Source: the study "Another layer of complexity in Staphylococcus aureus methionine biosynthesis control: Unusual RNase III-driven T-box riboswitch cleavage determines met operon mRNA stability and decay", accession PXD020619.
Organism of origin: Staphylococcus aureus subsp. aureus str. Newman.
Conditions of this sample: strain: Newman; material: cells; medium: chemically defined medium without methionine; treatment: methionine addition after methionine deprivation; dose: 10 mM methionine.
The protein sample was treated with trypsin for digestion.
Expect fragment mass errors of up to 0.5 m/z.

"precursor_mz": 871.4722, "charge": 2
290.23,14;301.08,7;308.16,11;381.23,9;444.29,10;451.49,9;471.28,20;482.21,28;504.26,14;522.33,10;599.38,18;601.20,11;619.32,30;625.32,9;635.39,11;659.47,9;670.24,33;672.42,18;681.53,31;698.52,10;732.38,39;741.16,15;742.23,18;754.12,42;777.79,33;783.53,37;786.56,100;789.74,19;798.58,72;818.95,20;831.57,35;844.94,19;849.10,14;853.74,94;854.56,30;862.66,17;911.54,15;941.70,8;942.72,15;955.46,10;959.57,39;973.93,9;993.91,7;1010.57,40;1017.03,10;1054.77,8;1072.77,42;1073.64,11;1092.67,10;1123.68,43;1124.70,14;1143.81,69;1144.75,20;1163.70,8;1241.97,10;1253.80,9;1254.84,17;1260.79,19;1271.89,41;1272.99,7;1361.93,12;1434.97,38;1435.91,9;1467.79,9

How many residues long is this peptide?
Peptide length = 15 residues.

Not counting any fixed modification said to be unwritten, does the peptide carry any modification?
Negative.

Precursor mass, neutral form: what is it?
1740.930 Da, obtained as 2 × (m/z − 1.00728).

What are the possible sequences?
GLHYQALQVLHTYAK
Confidence: firm
Competing matches: n/a

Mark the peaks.
290.23 [b3-H2O]; 308.16 [b3]; 381.23 [y3]; 471.28 [b4]; 482.21 [y4]; 599.38 [b5]; 619.32 [y5]; 670.24 [b6]; 681.53 [b12 2+]; 732.38 [y6]; 783.53 [b7]; 786.56 [y13 2+]; 798.58 [b14 2+]; 831.57 [y7]; 862.66 [p-H2O 2+]; 911.54 [b8]; 941.70 [y8-H2O]; 959.57 [y8]; 1010.57 [b9]; 1054.77 [y9-H2O]; 1072.77 [y9]; 1073.64 [y9 isotope]; 1123.68 [b10]; 1124.70 [b10 isotope]; 1143.81 [y10]; 1144.75 [y10 isotope]; 1253.80 [y11-H2O]; 1260.79 [b11]; 1271.89 [y11]; 1272.99 [y11 isotope]; 1361.93 [b12]; 1434.97 [y12]; 1435.91 [y12 isotope]

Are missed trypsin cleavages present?
No missed sites.

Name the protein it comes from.
Probable glycine dehydrogenase (decarboxylating) subunit 1 (gcvPA, P64217), residues 163 to 177.

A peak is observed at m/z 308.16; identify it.
m/z 308.16 is due to b3, that is, the first 3 residues (GLH), charge 1+.

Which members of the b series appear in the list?
b3, b4, b5, b6, b7, b8, b9, b10, b11, b12 and b14.